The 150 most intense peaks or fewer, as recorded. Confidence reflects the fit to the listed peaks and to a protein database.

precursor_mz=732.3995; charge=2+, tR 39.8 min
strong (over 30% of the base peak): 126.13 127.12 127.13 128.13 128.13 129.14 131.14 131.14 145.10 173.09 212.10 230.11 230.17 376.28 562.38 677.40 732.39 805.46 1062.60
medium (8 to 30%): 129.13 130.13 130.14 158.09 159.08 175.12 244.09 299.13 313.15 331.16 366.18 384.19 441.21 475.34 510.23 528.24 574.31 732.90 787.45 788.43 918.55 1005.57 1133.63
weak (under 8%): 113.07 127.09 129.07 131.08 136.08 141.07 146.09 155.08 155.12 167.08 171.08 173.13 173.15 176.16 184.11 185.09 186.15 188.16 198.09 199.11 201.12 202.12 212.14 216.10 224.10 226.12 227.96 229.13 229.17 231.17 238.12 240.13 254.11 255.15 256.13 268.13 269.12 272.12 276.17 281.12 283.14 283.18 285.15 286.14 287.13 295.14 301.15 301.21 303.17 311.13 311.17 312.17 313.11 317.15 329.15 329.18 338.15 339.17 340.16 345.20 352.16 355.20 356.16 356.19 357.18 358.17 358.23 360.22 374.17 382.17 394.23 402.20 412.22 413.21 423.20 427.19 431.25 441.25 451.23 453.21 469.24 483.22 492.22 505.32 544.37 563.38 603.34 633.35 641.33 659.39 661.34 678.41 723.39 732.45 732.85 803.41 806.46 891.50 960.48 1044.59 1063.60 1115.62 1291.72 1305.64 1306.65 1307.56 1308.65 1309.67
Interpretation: TAGTAGSIQDSVK(tmt) [secure, 99%]
Mods: a TMT 6/10/11-plex tag on K13 | Molecular formula: C58[13C]4H107N16[15N]O23 | Precursor mass error: +1.0 ppm | Explained intensity: 77% | Bond coverage: 11 of 12 | Precursor neutral mass: 1462.784 Da | Stretches of unproven order: T1-A2
Interpreted peaks:
  376.28 y1
  475.34 y2
  562.38 y3
  677.40 y4
  805.46 y5
  918.55 y6
  1005.57 y7
  1062.60 y8
  1133.63 y9
  173.09 b2
  230.11 b3
  331.16 b4
  402.20 b5
  544.37 y3-H2O
  659.39 y4-H2O
  787.45 y5-H2O
  788.43 y5-NH3
  1044.59 y8-H2O
  1115.62 y9-H2O
  155.08 b2-H2O
  212.10 b3-H2O
  313.15 b4-H2O
  384.19 b5-H2O
  441.21 b6-H2O
  528.24 b7-H2O
  641.33 b8-H2O
  145.10 a2
  202.12 a3
  303.17 a4
  723.39 precursor-H2O++
  129.07 int. AG
  131.08 int. GT-CO
  141.07 int. GT-H2O
  159.08 int. GT
  173.13 int. SI-CO
  198.09 int. AGS-H2O
  201.12 int. SI
  216.10 int. AGS
  244.09 int. QD
  287.13 int. GTAG
  301.15 int. AGTA
  311.17 int. SIQ-H2O
  317.15 int. TAGS
  329.18 int. SIQ
  357.18 int. IQD
  230.17 intact tag
  126.13 reporter
  127.12 reporter
  127.13 reporter
  128.13 reporter
  128.13 reporter
  129.13 reporter
  129.14 reporter
  130.13 reporter
  130.14 reporter
  131.14 reporter
  131.14 reporter
  231.17 intact tag isotope
  563.38 y3 isotope
  678.41 y4 isotope
  806.46 y5 isotope
  1063.60 y8 isotope

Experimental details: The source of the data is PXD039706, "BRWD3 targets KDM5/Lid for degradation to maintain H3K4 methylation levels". This sample is of Drosophila melanogaster origin. Experimental condition: material: embryos; time: 18-24 h after egg laying; extract: anti-HA immunoprecipitation; mixed conditions: BRWD3-HA IP and Oregon-R control IP, 3 replicates each. The protein sample was treated with trypsin for digestion. How were the spectra acquired? On Orbitrap Fusion, using HCD.